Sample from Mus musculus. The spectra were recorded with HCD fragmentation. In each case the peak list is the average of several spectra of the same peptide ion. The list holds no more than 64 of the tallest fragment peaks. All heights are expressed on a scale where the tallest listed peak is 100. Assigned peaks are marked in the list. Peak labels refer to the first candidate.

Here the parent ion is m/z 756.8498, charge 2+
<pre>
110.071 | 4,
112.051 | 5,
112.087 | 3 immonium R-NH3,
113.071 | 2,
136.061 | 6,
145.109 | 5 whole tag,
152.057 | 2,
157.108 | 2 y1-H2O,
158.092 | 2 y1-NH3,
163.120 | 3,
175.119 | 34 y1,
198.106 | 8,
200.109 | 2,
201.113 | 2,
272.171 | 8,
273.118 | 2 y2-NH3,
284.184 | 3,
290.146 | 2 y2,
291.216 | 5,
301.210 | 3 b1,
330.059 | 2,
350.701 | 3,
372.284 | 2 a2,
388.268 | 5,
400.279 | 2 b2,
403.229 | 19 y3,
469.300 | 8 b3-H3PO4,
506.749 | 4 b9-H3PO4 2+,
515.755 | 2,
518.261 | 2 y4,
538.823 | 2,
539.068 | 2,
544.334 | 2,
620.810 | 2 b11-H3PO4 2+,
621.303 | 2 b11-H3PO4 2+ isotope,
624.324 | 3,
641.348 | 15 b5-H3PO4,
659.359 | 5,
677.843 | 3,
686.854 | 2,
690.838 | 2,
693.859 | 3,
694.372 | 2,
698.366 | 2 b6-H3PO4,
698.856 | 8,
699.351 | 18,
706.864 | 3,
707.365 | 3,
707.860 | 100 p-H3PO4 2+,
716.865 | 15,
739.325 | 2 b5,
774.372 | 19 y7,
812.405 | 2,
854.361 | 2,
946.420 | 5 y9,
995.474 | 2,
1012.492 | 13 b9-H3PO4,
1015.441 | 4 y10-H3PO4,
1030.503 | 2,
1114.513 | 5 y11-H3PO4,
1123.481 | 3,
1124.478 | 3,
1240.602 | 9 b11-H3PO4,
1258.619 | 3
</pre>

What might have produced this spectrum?
(itraq4)-RVS(ph)GDGAQDLDR
Confidence: 99%

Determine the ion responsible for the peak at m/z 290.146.
The identity of the m/z 290.146 peak is y2: the last 2 residues (DR), charge 1+.